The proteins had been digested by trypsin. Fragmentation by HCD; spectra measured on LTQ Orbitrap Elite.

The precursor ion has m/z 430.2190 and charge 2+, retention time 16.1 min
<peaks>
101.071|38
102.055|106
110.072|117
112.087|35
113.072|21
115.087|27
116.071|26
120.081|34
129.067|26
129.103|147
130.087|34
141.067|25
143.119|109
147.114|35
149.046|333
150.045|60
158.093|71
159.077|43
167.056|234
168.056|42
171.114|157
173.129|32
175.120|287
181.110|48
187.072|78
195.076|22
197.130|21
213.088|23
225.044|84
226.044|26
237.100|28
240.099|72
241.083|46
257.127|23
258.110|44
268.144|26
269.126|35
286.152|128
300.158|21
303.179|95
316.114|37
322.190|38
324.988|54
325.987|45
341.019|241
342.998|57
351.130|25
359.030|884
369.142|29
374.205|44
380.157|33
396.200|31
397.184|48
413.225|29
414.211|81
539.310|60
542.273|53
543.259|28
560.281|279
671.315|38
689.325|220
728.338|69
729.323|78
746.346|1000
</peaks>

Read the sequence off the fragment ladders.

The precursor appears at m/z 430.2190 with charge 2+; its neutral mass is 858.423 Da.

y ions: C-terminus first, starting mass water plus a proton (19.018):
y1 175.120: +156.102 = R
y2 303.179: +128.059 = Q
y4 560.281: +257.102 = tentatively A + W, or C(+57.02) + P, or E + Q, order unknown
y5 689.325: +129.044 = E
y6 746.346: +57.021 = G
The gap from the last y ion to the whole peptide (MH+) is 113.08, which corresponds to L/I

b series, reading in from the N-terminus, initial value a proton (1.007):
b2 171.114: +170.107 = tentatively A + V, or G + L/I, order unknown
b3 300.158: +129.044 = E

From these steps alone: LGE[gap 257.102]QR. L stands for leucine or isoleucine, which have the same mass.

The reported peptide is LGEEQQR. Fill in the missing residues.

The gap of 257.102 is EQ, calculated 257.101.
The whole peptide comes to 858.420 Da, against 858.423 measured.

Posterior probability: 98%
Fragment annotation: imm Q (101.071) | imm E (102.055) | imm R-NH3 (112.087) | a2 (143.119) | y1-NH3 (158.093) | int GE-CO (159.077) | b2 (171.114) | y1 (175.120) | int GE (187.072) | int EQ-H2O (240.099) | int QQ (257.127) | int EQ (258.110) | y2-NH3 (286.152) | b3 (300.158) | y2 (303.179) | int GEE (316.114) | y3-H2O (413.225) | y3-NH3 (414.211) | y4-H2O (542.273) | y4-NH3 (543.259) | y4 (560.281) | y5-H2O (671.315) | y5 (689.325) | y6-H2O (728.338) | y6-NH3 (729.323) | y6 (746.346)